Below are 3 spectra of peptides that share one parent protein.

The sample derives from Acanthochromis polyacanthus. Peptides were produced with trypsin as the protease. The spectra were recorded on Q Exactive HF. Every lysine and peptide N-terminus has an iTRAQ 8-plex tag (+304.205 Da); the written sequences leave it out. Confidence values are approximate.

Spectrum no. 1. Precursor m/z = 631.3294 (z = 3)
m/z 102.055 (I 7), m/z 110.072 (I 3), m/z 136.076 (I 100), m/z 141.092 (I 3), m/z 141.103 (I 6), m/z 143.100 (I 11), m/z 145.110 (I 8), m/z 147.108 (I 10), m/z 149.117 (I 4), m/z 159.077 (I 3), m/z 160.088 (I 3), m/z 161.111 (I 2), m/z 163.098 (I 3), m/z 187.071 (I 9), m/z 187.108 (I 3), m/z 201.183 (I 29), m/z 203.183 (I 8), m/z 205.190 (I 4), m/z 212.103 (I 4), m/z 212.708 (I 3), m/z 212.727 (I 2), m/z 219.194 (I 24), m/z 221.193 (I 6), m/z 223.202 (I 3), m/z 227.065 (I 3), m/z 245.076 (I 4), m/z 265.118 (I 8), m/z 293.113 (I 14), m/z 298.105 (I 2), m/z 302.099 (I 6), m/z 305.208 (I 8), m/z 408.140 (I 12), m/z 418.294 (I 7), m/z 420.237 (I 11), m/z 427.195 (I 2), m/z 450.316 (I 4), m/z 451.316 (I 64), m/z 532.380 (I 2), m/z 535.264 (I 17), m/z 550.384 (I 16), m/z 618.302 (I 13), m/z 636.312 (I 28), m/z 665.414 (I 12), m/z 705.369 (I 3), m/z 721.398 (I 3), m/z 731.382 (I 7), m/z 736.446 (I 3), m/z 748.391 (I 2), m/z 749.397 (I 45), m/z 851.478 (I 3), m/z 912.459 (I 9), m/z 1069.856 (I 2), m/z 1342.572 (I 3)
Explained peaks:
451.316	y(1) +K
550.384	y(2) +V
665.414	y(3) +D
736.446	y(4) +A
851.478	y(5) +D
420.237	b(1) +D
535.264	b(2) +D
636.312	b(3) +T
749.397	b(4) +I
912.459	b(5) +Y
618.302	b(3)-H2O
731.382	b(4)-H2O
721.398	a(4)
159.077	DA-CO internal
187.071	DA internal
227.065	ED-H2O internal
245.076	ED internal
265.118	YE-CO internal
293.113	YE internal
302.099	DAD internal
408.140	YED internal
102.055	imm E
136.076	imm Y
Peptide call: DDTIYEDADVK
Confidence in the match: 99%
Next best: n/a

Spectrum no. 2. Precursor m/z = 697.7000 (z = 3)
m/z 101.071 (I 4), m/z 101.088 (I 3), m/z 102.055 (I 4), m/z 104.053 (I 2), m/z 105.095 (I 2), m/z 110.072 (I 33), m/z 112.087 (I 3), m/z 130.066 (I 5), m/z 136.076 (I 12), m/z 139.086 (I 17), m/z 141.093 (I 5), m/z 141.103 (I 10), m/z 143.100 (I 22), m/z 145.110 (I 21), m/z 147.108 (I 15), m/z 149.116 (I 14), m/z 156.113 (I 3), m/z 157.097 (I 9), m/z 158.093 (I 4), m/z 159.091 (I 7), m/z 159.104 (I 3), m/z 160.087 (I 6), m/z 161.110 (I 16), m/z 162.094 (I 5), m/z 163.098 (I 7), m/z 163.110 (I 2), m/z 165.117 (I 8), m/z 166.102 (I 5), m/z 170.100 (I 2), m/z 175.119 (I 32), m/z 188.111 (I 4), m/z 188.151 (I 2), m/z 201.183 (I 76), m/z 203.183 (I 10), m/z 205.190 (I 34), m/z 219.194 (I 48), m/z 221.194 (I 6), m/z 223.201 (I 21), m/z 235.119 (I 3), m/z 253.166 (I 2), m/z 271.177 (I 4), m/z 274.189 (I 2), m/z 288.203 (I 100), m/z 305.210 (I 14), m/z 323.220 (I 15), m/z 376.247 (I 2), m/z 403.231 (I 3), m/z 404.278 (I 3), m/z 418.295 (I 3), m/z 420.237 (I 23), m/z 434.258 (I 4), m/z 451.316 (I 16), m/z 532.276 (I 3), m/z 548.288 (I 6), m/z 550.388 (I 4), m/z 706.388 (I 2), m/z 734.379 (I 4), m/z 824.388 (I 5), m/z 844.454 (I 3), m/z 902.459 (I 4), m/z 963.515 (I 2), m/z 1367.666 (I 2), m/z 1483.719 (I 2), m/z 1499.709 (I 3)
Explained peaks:
175.119	y(1) +R
288.203	y(2) +I
403.231	y(3) +D
532.276	y(4) +E
824.388	y(6) +YE
420.237	b(1) +D
548.288	b(2) +Q
734.379	b(3) +W
902.459	b(9)²⁺
158.093	y(1)-NH3
271.177	y(2)-NH3
706.388	a(3)
101.071	imm Q
102.055	imm E
112.087	imm R-NH3
136.076	imm Y
159.091	imm W
Peptide call: DQWTKYEEDIR
Confidence in the match: 99%
Next best: n/a

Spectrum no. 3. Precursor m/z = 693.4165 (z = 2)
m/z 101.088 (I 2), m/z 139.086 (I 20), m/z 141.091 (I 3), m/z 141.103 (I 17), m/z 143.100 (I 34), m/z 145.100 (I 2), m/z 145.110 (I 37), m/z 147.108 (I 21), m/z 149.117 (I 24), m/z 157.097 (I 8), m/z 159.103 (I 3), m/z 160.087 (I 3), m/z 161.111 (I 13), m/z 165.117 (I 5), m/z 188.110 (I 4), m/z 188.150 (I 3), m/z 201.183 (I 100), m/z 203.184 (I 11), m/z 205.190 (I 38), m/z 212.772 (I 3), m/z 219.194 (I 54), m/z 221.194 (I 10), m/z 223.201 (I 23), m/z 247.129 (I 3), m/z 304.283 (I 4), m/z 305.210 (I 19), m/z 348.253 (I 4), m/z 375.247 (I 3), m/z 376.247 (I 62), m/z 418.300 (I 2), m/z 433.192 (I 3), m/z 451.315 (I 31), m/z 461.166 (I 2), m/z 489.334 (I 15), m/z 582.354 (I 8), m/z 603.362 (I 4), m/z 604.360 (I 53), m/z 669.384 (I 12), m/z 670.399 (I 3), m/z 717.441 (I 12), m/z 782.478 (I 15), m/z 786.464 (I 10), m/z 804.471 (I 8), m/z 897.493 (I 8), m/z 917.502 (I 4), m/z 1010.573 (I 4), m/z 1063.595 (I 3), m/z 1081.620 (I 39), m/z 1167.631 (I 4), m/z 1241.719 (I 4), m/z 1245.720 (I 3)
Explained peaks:
451.315	y(1) +K
582.354	y(2) +M
669.384	y(3) +S
782.478	y(4) +L
897.493	y(5) +D
1010.573	y(6) +L
376.247	b(1) +A
489.334	b(2) +L
604.360	b(3) +D
717.441	b(4) +L
804.471	b(5) +S
786.464	b(5)-H2O
917.502	b(6)-H2O
348.253	a(1)
305.210	tag ion
Peptide call: ALDLSMK
Confidence in the match: 99%
Next best: n/a

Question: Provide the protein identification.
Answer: Cytochrome b-c1 complex subunit 7 (A0A3Q1GMC5).

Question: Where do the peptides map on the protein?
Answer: DDTIYEDADVK (34-44), ALDLSMK (65-71), DQWTKYEEDIR (78-88).

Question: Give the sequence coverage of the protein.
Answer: Coverage: 29 of 110 residues, 26%.